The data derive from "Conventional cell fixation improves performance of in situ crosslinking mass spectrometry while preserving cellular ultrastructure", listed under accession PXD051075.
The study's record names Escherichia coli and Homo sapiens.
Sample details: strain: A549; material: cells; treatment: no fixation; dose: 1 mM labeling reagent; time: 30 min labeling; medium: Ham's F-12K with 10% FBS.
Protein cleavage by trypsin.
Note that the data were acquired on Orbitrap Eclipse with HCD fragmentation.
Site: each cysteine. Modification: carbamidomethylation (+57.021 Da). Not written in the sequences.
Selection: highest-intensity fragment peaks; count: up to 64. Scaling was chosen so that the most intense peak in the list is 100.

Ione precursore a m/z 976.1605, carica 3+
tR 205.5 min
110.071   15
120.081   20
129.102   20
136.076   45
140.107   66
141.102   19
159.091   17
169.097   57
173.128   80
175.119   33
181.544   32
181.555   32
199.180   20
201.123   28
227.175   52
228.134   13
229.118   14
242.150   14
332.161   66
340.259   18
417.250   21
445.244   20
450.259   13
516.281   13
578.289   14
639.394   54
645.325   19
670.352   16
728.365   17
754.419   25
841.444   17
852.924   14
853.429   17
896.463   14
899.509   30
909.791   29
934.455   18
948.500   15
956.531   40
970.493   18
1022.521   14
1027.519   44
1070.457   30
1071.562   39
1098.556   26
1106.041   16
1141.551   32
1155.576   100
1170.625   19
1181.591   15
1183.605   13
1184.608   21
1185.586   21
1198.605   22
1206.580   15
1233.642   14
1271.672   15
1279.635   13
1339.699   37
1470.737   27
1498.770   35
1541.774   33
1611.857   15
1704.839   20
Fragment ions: H immonium = 110.071 | Y immonium = 136.076 | int. PA-CO = 141.102 | int. PA = 169.097 | a2 = 173.128 | y1 = 175.119 | int. LI-CO = 199.180 | b2 = 201.123 | int. LI = 227.175 | int. K[Propionyl]G = 242.150 | int. PAY = 332.161 | int. IPAY = 445.244 | int. PAYLA = 516.281 | y11++ = 578.289 | y5 = 639.394 | int. PAYLAE = 645.325 | y12++ = 670.352 | y6 = 754.419 | y15++ = 852.924 | y15++ 13C = 853.429 | y16++ = 934.455 | y8 = 970.493 | y9 = 1027.519 | y10 = 1098.556 | y19++ = 1106.041 | y20++ = 1141.551 | y11 = 1155.576 | y22++ = 1279.635 | y12 = 1339.699 | y13 = 1470.737 | y14 = 1541.774 | y15 = 1704.839
Match: SIPAYLAETLYYAMK[Propionyl]GAGTDDHTLIR
Conf.: 0.90
Modifications: propionylation on K15
Monoisotopic mass: 2925.4582 Da
Mass error: +0.5 ppm
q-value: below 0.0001
Source protein: Annexin A5 (ANXA5, P08758)
Position in protein: 246-271
Residues whose order the peaks leave open: S1-I2, P3-A4, Y5-L6, E8-L10, T19-D20, H22-I25